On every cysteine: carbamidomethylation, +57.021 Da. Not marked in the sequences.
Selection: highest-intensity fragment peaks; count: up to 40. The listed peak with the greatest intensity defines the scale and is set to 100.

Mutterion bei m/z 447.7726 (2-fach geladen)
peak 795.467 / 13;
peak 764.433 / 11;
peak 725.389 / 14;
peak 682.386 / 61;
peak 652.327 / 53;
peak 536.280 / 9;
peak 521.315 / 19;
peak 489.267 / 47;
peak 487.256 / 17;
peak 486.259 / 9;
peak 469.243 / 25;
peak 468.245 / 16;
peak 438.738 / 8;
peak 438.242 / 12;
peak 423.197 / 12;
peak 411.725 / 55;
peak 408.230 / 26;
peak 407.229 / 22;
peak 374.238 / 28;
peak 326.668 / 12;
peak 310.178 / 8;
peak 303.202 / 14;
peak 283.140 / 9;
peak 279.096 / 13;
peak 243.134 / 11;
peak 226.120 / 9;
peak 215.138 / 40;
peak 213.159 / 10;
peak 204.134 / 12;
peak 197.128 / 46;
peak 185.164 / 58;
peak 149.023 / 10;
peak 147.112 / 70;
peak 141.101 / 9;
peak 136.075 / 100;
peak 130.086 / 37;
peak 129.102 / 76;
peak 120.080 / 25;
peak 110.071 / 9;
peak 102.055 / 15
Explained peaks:
ion	m/z
y1-H2O+	129.102
y1-NH3+	130.086
y1+	147.112
b2+	197.128
y3+	303.202
y4+	374.238
b4+	408.230
b5+	521.315
y8+	795.467
Best candidate: VPNPIAGVK
Reliability: 0.99
Also possible: none
Mods: none
Calculated mass: 893.5335 Da
Precursor error: -3.1 ppm
Bond coverage: 6 of 8
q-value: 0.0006

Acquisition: In terms of species, the sample is from Cricetulus griseus. Sample details: strain: CHO-K1 (monoclonal antibody producing); material: cells; medium: SFM-II; treatment: temperature shift to 31 °C. The proteins underwent trypsin digestion. Mass spectrometer: Orbitrap Eclipse. Fragmentation method: HCD.